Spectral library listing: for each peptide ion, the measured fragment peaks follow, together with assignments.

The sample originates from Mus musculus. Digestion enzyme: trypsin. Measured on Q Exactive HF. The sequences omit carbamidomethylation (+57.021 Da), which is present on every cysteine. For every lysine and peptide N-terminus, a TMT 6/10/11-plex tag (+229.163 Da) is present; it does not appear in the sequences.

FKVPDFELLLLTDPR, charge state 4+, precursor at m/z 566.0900
102.056 -> 484 "immonium E";
110.072 -> 110;
112.087 -> 147 "immonium R-NH3";
115.087 -> 204;
116.071 -> 118;
120.081 -> 791 "immonium F";
140.082 -> 235;
158.093 -> 280 "y1-NH3";
159.092 -> 552;
175.119 -> 2215 "y1";
185.165 -> 118;
197.129 -> 115 "internal VP";
199.181 -> 620 "internal LL-CO";
213.087 -> 192 "internal PD";
213.865 -> 118;
227.176 -> 269 "internal LL";
230.170 -> 879 "tag ion";
254.161 -> 269 "y2-H2O";
255.146 -> 743 "y2-NH3";
272.172 -> 9999 "y2";
333.710 -> 125;
365.710 -> 233;
367.752 -> 432 "b2++";
376.276 -> 373;
377.239 -> 222 "b1";
403.289 -> 453;
417.287 -> 1161 "b3++";
433.298 -> 352;
474.327 -> 169;
487.341 -> 188;
488.247 -> 250 "y4";
522.826 -> 644;
523.327 -> 6059 "b5++";
582.863 -> 377;
596.361 -> 235;
596.861 -> 1739 "b6++";
601.332 -> 678 "y5";
605.359 -> 139;
623.373 -> 168;
630.369 -> 172;
646.885 -> 177;
647.385 -> 2267;
659.357 -> 162;
660.882 -> 745;
661.383 -> 6572 "b7++";
676.441 -> 126;
678.449 -> 111;
694.922 -> 125;
703.927 -> 511;
714.416 -> 560 "y6";
717.425 -> 173;
717.925 -> 1667 "b8++";
734.499 -> 317 "b2";
760.405 -> 194;
774.471 -> 178 "b9++";
788.400 -> 548;
827.502 -> 141 "y7";
833.566 -> 365 "b3";
888.517 -> 170;
890.530 -> 168;
1045.648 -> 184 "b5";
1164.627 -> 150;
1166.641 -> 201;
1321.758 -> 231 "b7"
Confidence: very strong

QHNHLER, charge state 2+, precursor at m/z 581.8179
110.072 -> 7192 "immonium H";
112.088 -> 1238 "immonium R-NH3";
113.071 -> 727;
115.087 -> 677;
116.071 -> 925;
155.126 -> 932;
158.092 -> 1106 "y1-NH3";
158.136 -> 881;
159.133 -> 654;
173.150 -> 798;
175.119 -> 9999 "y1";
176.160 -> 838;
188.160 -> 931;
207.088 -> 581;
214.341 -> 420;
223.156 -> 850 "internal HL-CO";
224.114 -> 789 "internal HN-CO";
230.170 -> 5624 "tag ion";
235.083 -> 825;
243.135 -> 665 "internal LE";
247.197 -> 997;
251.150 -> 1677 "internal HL";
252.109 -> 3198 "internal HN";
304.162 -> 611 "y2";
305.169 -> 712;
330.234 -> 2237 "a1";
351.187 -> 2788;
358.229 -> 4350 "b1";
359.701 -> 6352;
362.181 -> 553;
365.191 -> 1484 "internal NHL";
371.159 -> 1163;
373.699 -> 3488 "b4++";
389.169 -> 759 "internal HNH";
416.243 -> 787;
417.245 -> 1070 "y3";
467.293 -> 1003 "a2";
494.238 -> 627 "internal NHLE";
495.288 -> 2734 "b2";
502.253 -> 622 "internal HNHL";
512.315 -> 709;
537.278 -> 799 "y4-NH3";
554.307 -> 1466 "y4";
573.306 -> 1129 "p-NH3++";
589.265 -> 598;
609.332 -> 5185 "b3";
631.295 -> 553;
651.322 -> 1438 "y5-NH3";
668.349 -> 1764 "y5";
718.398 -> 1484 "a4";
729.364 -> 1003 "b4-NH3";
746.390 -> 2478 "b4";
805.409 -> 3127 "y6";
831.395 -> 599;
833.398 -> 622;
859.478 -> 610 "b5";
933.465 -> 925;
987.476 -> 677;
988.488 -> 1553;
990.486 -> 809;
1004.504 -> 2849;
1005.503 -> 5327;
1007.512 -> 3073;
1008.513 -> 3513
Confidence: very strong

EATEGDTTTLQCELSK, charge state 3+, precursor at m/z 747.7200
101.072 -> 908 "immonium Q";
102.056 -> 1042 "immonium E";
110.072 -> 789;
133.043 -> 704 "immonium C(cam)";
139.087 -> 475;
167.082 -> 1719;
175.119 -> 706;
176.160 -> 464;
181.061 -> 538;
185.092 -> 2214;
187.144 -> 1117 "internal TL-CO";
199.072 -> 513;
215.139 -> 667 "internal TL";
230.170 -> 7128 "tag ion";
242.150 -> 736 "internal LQ";
244.075 -> 462;
262.086 -> 793 "internal CE-CO";
268.130 -> 549;
272.070 -> 1110 "internal CE-H2O";
285.108 -> 609;
290.081 -> 1172 "internal CE";
301.244 -> 480;
321.668 -> 864;
331.218 -> 660 "a1";
359.212 -> 1859 "b1";
376.276 -> 6327 "y1";
398.193 -> 1038;
430.250 -> 2107 "b2";
444.219 -> 522;
463.308 -> 9999 "y2";
467.222 -> 1063;
488.263 -> 576 "y6-H2O++";
489.360 -> 553;
499.736 -> 1655;
508.741 -> 610;
513.288 -> 993 "b3-H2O";
531.299 -> 3003 "b3";
541.255 -> 911;
550.260 -> 808;
559.265 -> 1323;
576.393 -> 5497 "y3";
632.346 -> 627 "a4";
660.341 -> 3967 "b4";
687.425 -> 828 "y4-H2O";
705.435 -> 3086 "y4";
717.362 -> 2430 "b5";
814.380 -> 482 "b6-H2O";
832.390 -> 9794 "b6";
865.467 -> 4045 "y5";
889.409 -> 598;
905.443 -> 532 "a7";
915.427 -> 1202 "b7-H2O";
933.438 -> 2849 "b7";
975.513 -> 583 "y6-H2O";
976.500 -> 1199 "y6-NH3";
990.459 -> 630;
993.525 -> 1437 "y6";
1016.474 -> 1578 "b8-H2O";
1034.486 -> 1363 "b8";
1073.498 -> 662;
1091.508 -> 835;
1099.513 -> 644;
1117.523 -> 2727 "b9-H2O";
1135.532 -> 1241 "b9"
Confidence: very strong